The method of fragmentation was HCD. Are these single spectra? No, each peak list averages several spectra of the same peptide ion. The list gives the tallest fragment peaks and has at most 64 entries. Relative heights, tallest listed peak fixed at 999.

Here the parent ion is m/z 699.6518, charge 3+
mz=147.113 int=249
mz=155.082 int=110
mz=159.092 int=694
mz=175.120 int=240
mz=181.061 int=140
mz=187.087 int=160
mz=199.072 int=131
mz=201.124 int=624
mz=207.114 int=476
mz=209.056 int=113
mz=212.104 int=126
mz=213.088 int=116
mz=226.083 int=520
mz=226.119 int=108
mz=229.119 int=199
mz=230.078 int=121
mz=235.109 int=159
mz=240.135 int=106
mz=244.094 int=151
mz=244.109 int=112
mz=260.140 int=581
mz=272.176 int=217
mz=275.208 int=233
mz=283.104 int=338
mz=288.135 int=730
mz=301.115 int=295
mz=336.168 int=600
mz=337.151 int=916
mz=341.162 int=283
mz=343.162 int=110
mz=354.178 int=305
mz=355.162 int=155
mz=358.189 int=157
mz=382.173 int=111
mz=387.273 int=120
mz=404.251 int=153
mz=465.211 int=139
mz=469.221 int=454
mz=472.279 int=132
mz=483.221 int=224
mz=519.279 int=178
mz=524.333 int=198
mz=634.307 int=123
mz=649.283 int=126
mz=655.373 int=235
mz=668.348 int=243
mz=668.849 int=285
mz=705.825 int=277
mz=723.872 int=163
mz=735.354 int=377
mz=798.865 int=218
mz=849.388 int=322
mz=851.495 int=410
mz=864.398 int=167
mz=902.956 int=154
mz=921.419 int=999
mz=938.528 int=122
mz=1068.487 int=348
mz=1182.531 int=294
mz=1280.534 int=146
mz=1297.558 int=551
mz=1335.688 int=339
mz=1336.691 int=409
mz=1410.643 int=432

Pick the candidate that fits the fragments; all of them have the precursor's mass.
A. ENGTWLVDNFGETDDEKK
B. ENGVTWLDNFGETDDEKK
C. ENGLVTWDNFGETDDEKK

Answer: B

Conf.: 99%
Peak identities: y(1) 147.113 | y(2) 275.208 | y(3) 404.251 | y(4) 519.279 | y(4)^2 260.140 | y(5) 634.307 | y(6) 735.354 | y(7) 864.398 | y(8) 921.419 | y(9) 1068.487 | y(10) 1182.531 | y(11) 1297.558 | y(11)^2 649.283 | y(12) 1410.643 | y(12)^2 705.825 | y(13)^2 798.865 | y(14)^2 849.388 | b(2) 244.094 | b(3) 301.115 | y(11)-NH3 1280.534 | b(2)-H2O 226.083 | b(3)-H2O 283.104 | b(4)-H2O 382.173 | b(5)-H2O 483.221 | internal VT 201.124 | internal LD 229.119 | internal DN 230.078 | internal TW 288.135 | internal LDN 343.162 | imm(W) 159.092